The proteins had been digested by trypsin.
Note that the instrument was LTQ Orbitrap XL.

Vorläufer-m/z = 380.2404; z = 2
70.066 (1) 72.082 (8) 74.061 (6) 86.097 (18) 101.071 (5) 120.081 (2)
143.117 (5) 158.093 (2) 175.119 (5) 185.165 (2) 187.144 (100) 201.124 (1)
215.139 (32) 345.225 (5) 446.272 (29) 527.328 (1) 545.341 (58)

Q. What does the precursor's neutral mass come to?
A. Evaluating 2 × (m/z − 1.00728) gives 758.466 Da.

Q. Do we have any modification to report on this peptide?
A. No, nothing to report.

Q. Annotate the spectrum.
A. 72.082 -> Imm-V, 74.061 -> a1, 86.097 -> Imm-L/I, 158.093 -> y1-NH3, 175.119 -> y1, 187.144 -> a2, 201.124 -> internal-VT, 215.139 -> b2, 345.225 -> y3, 446.272 -> y4, 527.328 -> y5-H2O, 545.341 -> y5

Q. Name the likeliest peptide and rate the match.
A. TLVTLGR (confident, 98%)

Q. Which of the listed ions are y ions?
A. y1, y3, y4 and y5.

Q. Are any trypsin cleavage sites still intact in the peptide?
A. No missed sites.

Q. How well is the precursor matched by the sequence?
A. Expected m/z 380.2398; deviation +1.6 ppm.

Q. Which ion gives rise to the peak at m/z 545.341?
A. The identity of the m/z 545.341 peak is y5: the last 5 residues (VTLGR), charge 1+.